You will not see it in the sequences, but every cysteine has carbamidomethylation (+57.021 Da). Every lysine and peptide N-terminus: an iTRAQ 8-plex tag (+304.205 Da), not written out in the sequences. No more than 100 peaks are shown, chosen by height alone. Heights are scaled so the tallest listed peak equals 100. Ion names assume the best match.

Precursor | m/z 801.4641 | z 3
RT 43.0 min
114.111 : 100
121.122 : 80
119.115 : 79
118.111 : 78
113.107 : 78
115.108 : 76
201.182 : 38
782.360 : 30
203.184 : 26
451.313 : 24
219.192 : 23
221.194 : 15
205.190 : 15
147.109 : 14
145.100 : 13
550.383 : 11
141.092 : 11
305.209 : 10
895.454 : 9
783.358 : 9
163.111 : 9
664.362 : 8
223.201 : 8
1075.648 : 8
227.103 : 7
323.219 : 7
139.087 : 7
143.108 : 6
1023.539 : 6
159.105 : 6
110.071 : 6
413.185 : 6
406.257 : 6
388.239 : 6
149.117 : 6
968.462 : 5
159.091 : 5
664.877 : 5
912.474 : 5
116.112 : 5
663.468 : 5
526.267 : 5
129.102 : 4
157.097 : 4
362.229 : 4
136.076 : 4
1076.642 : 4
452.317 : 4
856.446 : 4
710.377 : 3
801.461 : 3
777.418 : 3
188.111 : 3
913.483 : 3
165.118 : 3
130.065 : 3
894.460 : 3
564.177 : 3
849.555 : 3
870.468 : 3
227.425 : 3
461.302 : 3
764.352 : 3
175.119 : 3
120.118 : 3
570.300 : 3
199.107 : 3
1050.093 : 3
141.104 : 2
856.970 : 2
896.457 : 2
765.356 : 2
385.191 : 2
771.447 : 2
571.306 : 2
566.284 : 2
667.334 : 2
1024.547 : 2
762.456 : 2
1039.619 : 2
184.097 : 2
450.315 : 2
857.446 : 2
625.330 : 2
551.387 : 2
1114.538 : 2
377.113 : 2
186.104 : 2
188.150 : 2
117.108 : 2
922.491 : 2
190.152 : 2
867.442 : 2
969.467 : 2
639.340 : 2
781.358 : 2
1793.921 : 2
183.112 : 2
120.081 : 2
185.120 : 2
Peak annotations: y1 +K at 451.313 | y2 +V at 550.383 | y3 +L at 663.468 | y4 +W at 849.555 | y6 +PE at 1075.648 | b1 +T at 406.257 | b2 +C at 566.284 | b3 +T at 667.334 | b4 +D at 782.360 | b5 +I at 895.454 | b6++ +K at 664.362 | b8++ +PE at 777.418 | b9++ +W at 870.468 | b4-H2O at 764.352 | a3 at 639.340 | precursor+++ at 801.461 | internal-PEWL at 526.267 | internal-PEWLV at 625.330 | immonium W at 159.091 | cleaved tag at 305.209 | reporter at 113.107 | reporter at 114.111 | reporter at 115.108 | reporter at 116.112 | reporter at 117.108 | reporter at 118.111 | reporter at 119.115 | reporter at 120.118 | reporter at 121.122 | y1 isotope at 452.317 | y2 isotope at 551.387 | b4-H2O isotope at 765.356 | b4 isotope at 783.358 | b5 isotope at 896.457 | y6 isotope at 1076.642
ID: TCTDIKPEWLVK
ID confidence: high
Modifications: only the fixed ones; Monoisotopic mass: 2401.3807 Da; Bonds covered: 10 of 11; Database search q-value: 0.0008; Observed mass: 2401.370 Da; Residues the ladder does not order: P7-E8

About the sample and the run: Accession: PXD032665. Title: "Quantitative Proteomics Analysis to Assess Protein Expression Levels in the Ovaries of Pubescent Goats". The sample was taken from Capra hircus. The sample: strain: Anhui white goat; material: ovary; itraq mix: prepubertal and pubertal ovaries. Enzymatic digestion was performed using trypsin. The data come from Q Exactive HF.